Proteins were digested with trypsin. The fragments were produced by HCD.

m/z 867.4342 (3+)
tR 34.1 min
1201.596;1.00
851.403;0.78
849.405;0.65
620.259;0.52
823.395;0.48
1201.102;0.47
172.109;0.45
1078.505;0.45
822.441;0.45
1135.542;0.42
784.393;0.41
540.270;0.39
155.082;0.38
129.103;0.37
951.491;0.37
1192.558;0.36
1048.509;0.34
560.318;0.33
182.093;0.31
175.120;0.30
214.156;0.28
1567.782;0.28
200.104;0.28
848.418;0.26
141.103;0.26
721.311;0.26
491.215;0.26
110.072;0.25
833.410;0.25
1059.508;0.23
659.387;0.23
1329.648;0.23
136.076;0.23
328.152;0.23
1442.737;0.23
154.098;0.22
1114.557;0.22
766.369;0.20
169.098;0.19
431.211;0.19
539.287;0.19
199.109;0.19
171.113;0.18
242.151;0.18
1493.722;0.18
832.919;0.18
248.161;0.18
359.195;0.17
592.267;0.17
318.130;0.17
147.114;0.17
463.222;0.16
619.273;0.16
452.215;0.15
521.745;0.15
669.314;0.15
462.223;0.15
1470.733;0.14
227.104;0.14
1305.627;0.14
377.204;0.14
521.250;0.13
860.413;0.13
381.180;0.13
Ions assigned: y_1 +R = 175.120 | y_5 = 560.318 | y_6 +V = 659.387 | y_8 +EY = 951.491 | y_9 +Y = 1114.557 | y_10 +S = 1201.596 | y_11 +Q = 1329.648 | y_12 +L = 1442.737 | y_22^2 = 1201.102 | b_2 +QA = 200.104 | b_9 = 851.403 | b_11 +HA = 1059.508 | b_2-H2O = 182.093 | b_4-NH3 = 381.180 | b_11-H2O^2 = 521.250 | b_11-NH3^2 = 521.745 | a_2 = 172.109 | immonium H = 110.072 | immonium Y = 136.076
Assignment: QAPTGTGTHHAVLQSYEYVSQGLR
Confidence: 0.99
Other possibilities: none
Theoretical neutral mass: 2599.2779 Da; Residues whose order the peaks leave open: Q1-A2, P3-H9, H10-A11, E17-Y18, S20-L23